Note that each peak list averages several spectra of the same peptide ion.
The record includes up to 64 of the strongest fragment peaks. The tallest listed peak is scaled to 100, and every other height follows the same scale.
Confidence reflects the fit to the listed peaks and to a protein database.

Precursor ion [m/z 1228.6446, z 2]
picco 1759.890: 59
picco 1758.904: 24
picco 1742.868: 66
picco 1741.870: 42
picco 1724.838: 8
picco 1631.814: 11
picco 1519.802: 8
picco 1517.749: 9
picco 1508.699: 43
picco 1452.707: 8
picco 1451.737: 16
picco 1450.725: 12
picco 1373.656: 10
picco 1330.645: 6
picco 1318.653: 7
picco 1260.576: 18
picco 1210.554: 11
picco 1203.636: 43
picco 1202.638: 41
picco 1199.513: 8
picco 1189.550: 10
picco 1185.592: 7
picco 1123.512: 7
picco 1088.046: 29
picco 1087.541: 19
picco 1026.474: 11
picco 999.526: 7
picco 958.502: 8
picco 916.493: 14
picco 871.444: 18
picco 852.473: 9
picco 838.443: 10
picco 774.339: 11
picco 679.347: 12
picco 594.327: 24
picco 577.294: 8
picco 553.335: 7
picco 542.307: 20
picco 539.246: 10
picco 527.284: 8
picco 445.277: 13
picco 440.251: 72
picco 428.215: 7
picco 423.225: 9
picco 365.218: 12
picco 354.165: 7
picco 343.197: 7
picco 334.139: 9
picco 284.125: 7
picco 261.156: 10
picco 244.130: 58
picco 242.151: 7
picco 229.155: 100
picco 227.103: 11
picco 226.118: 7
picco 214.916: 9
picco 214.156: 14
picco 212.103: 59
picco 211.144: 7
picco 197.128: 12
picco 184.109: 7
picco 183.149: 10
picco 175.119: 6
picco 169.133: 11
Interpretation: ISLGVK(+100.02)QLAEDPFNNWVALNK [high]
Mods: succinylation on K6
Formula: C112H174N28O34
Theoretical neutral mass: 2455.2747 Da
Share of listed intensity explained: 29%
From protein: Small ribosomal subunit protein bS1 (rpsA, P0AG67)
Taxon: Escherichia coli
Order not fixed by the main ion series: I1-K6, Q7-L8, A9-D11, P12-F13, N14-V17, A18-L19, N20-K21
Marked peaks: 261.156 is y2 +NK | 445.277 is y4 +AL | 958.502 is y8 | 1202.638 is y10 +PF | 1517.749 is y13 +AED | 1758.904 is y15 +QL | 244.130 is y2-NH3 | 1185.592 is y10-NH3 | 1741.870 is y15-NH3 | 871.444 is y15-NH3++ | 1203.636 is y10 isotope | 1742.868 is y15-NH3 isotope

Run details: Taxon: Escherichia coli. MS/MS fragmentation: HCD.